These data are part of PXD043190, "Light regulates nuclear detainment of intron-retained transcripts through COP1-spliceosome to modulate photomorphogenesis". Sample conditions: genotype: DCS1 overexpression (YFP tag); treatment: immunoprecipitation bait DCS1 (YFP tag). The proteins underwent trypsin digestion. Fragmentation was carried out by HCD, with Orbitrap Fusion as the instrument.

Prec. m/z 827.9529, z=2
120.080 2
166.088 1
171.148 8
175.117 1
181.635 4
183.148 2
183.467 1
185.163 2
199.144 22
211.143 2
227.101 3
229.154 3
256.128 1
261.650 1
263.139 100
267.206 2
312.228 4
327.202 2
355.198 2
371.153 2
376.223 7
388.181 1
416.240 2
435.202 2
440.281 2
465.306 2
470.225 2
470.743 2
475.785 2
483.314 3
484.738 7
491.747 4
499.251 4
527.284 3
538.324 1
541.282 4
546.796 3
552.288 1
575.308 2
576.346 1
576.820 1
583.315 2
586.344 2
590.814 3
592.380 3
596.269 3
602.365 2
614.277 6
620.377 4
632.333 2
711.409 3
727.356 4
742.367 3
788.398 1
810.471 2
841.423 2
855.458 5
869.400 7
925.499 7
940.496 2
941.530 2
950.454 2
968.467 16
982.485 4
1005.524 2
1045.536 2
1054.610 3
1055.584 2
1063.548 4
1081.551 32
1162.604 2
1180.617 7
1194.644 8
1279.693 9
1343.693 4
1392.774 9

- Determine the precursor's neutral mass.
  1653.891 Da, obtained as 2 × (m/z − 1.00728).

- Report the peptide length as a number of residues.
  A total of 16 residues.

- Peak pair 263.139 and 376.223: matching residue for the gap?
  The gap comes to 113.084. The residue that fits is leucine or isoleucine (L/I), residue mass 113.084.

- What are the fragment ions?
  166.088 (y1 +F), 263.139 (y2 +P), 376.223 (y3 +L), 1343.693 (y13), 199.144 (b2 +VV), 312.228 (b3 +L), 538.324 (b5 +PE), 810.471 (b8 +GSK), 925.499 (b9 +D), 1180.617 (b12 +PSA), 590.814 (b12++), 1279.693 (b13 +V), 1392.774 (b14 +L), 1005.524 (b10-NH3), 1162.604 (b12-H2O), 171.148 (a2), 183.148 (int LP-CO), 211.143 (int LP), 227.101 (int PE), 256.128 (int PSA), 355.198 (int PSAV), 371.153 (int PEGS), 388.181 (int GSKD), 499.251 (int PEGSK), 614.277 (int PEGSKD), 120.080 (imm. F)

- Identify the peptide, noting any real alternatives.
  VVLPEGSKDPSAVLPF (firm)

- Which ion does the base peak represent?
  The peak at m/z 263.139 comes from y2, that is, the last 2 residues (PF), charge 1+.

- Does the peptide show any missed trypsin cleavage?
  Count: 1. Location: after K8.

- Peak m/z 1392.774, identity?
  The peak at m/z 1392.774 is b14: the first 14 residues (VVLPEGSKDPSAVL), charge 1+.

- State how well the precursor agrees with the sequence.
  The expected m/z is 827.9562, making the error -3.9 ppm.